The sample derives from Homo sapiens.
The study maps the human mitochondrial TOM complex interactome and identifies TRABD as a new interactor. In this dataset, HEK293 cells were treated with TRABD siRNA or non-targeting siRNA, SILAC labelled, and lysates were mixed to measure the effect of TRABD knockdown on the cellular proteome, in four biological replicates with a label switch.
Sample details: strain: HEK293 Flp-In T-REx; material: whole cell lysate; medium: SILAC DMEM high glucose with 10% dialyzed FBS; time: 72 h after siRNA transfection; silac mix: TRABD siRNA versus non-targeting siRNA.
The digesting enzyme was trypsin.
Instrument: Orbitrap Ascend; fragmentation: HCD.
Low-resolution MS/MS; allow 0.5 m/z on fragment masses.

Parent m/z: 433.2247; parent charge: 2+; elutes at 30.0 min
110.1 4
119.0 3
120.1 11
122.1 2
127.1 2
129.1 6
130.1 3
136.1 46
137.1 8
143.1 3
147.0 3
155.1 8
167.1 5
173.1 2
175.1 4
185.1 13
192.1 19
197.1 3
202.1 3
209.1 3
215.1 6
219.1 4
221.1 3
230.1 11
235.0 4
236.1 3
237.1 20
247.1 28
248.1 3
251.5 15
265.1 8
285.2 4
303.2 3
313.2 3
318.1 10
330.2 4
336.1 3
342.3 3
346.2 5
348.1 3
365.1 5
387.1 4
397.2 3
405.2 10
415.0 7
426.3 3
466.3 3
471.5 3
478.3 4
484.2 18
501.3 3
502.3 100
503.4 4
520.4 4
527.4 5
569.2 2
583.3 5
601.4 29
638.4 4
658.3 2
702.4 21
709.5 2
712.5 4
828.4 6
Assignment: YTVPGYR(+10.01)
P(correct): 0.99
Mods: a heavy SILAC label on R7; Formula: C34[13C]6H58N6[15N]4O11; Theoretical neutral mass: 864.4369 Da; Matched intensity: 52%; Backbone bonds with an ion: 6 of 6; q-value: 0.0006; Taxon: Homo sapiens; Order not shown by the fragments: none
Fragment assignments: 185.1 -> y1; 237.1 -> a2; 247.1 -> b2-H2O; 251.5 -> y4++; 265.1 -> b2; 330.2 -> y2-H2O; 346.2 -> b3-H2O; 348.1 -> y2; 405.2 -> y3; 484.2 -> y4-H2O; 502.3 -> y4; 503.4 -> y4 iso1; 583.3 -> y5-H2O; 601.4 -> y5; 702.4 -> y6